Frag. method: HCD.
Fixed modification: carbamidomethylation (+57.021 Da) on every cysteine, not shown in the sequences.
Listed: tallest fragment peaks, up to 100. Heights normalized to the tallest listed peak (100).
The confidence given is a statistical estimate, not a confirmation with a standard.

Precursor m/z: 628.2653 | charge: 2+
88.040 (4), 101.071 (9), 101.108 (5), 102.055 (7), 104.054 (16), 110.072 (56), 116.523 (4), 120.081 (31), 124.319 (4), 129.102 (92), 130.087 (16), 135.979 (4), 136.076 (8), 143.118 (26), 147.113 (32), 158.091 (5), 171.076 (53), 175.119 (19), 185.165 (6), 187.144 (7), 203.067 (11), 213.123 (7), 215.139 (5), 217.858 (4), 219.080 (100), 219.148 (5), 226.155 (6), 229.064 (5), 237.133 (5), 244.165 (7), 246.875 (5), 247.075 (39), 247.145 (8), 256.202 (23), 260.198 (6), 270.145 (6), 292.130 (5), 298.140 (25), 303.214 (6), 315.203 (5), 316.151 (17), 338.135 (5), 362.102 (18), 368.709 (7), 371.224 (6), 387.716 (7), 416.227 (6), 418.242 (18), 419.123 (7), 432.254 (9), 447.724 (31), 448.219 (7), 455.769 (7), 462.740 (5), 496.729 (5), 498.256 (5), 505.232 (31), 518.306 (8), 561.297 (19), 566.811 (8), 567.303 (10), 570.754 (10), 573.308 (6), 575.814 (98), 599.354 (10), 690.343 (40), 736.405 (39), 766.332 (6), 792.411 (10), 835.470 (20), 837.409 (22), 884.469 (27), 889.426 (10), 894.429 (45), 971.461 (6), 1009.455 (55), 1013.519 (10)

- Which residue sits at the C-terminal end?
  Lysine, symbol K.

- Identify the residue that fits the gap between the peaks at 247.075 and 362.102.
  Gap of 115.027 observed, consistent with residue mass 115.027 for aspartate (D).

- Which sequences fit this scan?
  DMDGFEEERK
How sure: high, 99%
Also possible: -

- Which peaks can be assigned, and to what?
  88.04 -> a1, 101.11 -> Imm-K, 102.06 -> Imm-E, 104.05 -> Imm-M, 120.08 -> Imm-F, 129.10 -> y1-H2O, 130.09 -> y1-NH3, 147.11 -> y1, 219.08 -> a2, 229.06 -> b2-H2O, 247.08 -> b2, 303.21 -> y2, 362.10 -> b3, 419.12 -> b4, 432.25 -> y3, 447.72 -> y7(2+), 505.23 -> y8(2+), 561.30 -> y4, 570.75 -> y9(2+), 690.34 -> y5, 837.41 -> y6, 894.43 -> y7, 1009.46 -> y8

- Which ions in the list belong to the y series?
  y1, y2, y3, y4, y5, y6, y7, y8 and y9.

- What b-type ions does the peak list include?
  b2, b3 and b4.

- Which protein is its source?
  Alanine--tRNA ligase, cytoplasmic (AARS1, P49588), residues 437 to 446.

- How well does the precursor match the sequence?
  The calculated m/z equals 628.2666; accordingly, the error equals -2.1 ppm.